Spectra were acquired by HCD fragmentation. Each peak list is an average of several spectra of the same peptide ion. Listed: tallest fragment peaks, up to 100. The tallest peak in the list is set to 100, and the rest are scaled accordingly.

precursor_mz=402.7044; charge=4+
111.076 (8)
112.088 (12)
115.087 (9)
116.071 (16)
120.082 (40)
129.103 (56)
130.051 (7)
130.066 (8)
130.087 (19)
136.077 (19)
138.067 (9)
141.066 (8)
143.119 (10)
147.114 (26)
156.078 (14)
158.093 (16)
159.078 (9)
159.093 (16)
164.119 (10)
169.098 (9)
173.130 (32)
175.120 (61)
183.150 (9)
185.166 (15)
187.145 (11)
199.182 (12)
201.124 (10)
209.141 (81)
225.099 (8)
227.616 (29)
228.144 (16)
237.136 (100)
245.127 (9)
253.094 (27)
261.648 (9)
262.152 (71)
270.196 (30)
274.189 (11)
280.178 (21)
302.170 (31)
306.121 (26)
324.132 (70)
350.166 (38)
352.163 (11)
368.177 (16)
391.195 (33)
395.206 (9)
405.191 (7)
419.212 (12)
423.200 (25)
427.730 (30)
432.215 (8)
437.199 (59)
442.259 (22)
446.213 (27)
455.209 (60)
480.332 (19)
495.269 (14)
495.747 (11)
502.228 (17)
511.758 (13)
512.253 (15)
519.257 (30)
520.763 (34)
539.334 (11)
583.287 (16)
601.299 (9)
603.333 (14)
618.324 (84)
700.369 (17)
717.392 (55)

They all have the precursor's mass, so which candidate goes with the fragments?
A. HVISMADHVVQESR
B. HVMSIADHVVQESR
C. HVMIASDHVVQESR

B
Matched ions (b and y): 11 for A, 13 for B and 11 for C.

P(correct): 99%
Fragment annotation:
175.120,y1+
262.152,y2+
391.195,y3+
519.257,y4+
618.324,y5+
717.392,y6+
427.730,y7++
520.763,y9++
237.136,b2+
368.177,b3+
455.209,b4+
446.213,b8++
495.747,b9++
158.093,y1-NH3+
245.127,y2-NH3+
502.228,y4-NH3+
601.299,y5-NH3+
700.369,y6-NH3+
419.212,y7-NH3++
511.758,y9-H2O++
512.253,y9-NH3++
350.166,b3-H2O+
437.199,b4-H2O+
209.141,a2+
173.130,int. SI-CO
201.124,int. SI
225.099,int. DH-CO
253.094,int. DH
324.132,int. ADH
352.163,int. DHV
423.200,int. ADHV
112.088,imm R-NH3